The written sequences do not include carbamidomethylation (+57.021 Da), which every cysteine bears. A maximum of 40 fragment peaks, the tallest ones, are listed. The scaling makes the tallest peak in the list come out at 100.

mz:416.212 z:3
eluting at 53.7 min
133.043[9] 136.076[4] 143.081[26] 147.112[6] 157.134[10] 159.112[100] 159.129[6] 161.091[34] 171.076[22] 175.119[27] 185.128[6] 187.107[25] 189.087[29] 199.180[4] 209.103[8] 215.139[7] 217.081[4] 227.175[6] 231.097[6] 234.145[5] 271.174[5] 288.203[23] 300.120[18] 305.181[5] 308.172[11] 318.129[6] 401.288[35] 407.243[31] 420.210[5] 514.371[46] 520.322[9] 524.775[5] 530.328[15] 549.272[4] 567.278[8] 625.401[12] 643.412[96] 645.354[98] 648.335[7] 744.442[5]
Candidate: AHVVLCFDASK
Chance of being right: 0.90
Other contenders: none in contention
Elemental formula: C55H87N15O16S; Share of listed intensity explained: 13%; Cleavages seen: 9 of 10; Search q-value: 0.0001; Order taken from the database: A1-H2
Ion assignments:
| m/z | ion |
|---|---|
| 147.112 | y1 |
| 234.145 | y2 |
| 305.181 | y3 |
| 420.210 | y4 |
| 567.278 | y5 |
| 209.103 | b2 |
| 308.172 | b3 |
| 407.243 | b4 |
| 520.322 | b5 |
| 549.272 | y5-H2O |
| 133.043 | immonium C(cam) |

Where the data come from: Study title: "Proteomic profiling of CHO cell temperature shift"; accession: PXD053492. The sample was taken from Cricetulus griseus. The proteins underwent trypsin digestion. Fragmentation by HCD; spectra measured on Orbitrap Eclipse.